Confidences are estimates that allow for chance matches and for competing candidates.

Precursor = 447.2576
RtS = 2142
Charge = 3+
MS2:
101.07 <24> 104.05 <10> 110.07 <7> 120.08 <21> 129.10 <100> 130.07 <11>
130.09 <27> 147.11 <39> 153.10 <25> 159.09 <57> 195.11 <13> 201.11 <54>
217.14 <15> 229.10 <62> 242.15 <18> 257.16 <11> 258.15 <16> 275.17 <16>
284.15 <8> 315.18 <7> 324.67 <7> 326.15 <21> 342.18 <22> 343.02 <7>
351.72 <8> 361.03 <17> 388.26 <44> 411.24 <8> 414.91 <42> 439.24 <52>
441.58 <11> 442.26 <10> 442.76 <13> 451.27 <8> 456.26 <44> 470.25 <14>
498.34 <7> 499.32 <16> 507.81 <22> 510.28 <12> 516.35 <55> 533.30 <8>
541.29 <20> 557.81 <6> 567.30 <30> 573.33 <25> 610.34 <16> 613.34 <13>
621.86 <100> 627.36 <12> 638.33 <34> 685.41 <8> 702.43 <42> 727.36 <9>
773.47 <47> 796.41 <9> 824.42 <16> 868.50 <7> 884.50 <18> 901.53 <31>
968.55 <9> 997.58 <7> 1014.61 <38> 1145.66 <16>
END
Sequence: PPMLQAWKLQK
Match confidence: almost certain, 99%
Protein match: MazG family protein (Amuc_0571, B2UPD1) | Residues: 150-160 | Taxon: Akkermansia muciniphila | Observed mass: 1338.751 Da | Peptide ends: one end was not made by the enzyme | Order taken from the database: none
Matched peaks:
- 101.07: immonium Q
- 104.05: immonium M
- 129.10: y1-H2O
- 130.09: y1-NH3
- 147.11: y1
- 159.09: immonium W
- 195.11: b2
- 201.11: int(PM-CO)
- 229.10: int(PM)
- 242.15: int(LQ)
- 257.16: y2-H2O
- 258.15: y2-NH3
- 275.17: y2
- 315.18: int(WK)
- 326.15: b3
- 342.18: int(PML)
- 351.72: y5(2+)
- 388.26: y3
- 411.24: a4
- 414.91: y10(3+)
- 439.24: b4
- 441.58: precursor-NH3(3+)
- 442.76: y7-NH3(2+)
- 451.27: y7(2+)
- 498.34: y4-H2O
- 507.81: y8(2+)
- 516.35: y4
- 533.30: b9(2+)
- 567.30: b5
- 573.33: y9(2+)
- 610.34: a6
- 613.34: y10-NH3(2+)
- 621.86: y10(2+)
- 638.33: b6
- 685.41: y5-NH3
- 702.43: y5
- 727.36: int(PMLQAW)
- 773.47: y6
- 796.41: a7
- 824.42: b7
- 884.50: y7-NH3
- 901.53: y7
- 997.58: y8-NH3
- 1014.61: y8
- 1145.66: y9

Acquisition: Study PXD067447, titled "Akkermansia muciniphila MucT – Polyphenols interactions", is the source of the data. Sampled organism(s): Akkermansia muciniphila ATCC BAA-835. Recorded for this sample: strain: MucT (ATCC BAA-835); material: cells; medium: basal medium; treatment: vehicle control; time: 21 h. The peptides result from digestion with trypsin. MS/MS on Orbitrap Exploris 480, fragmentation by HCD.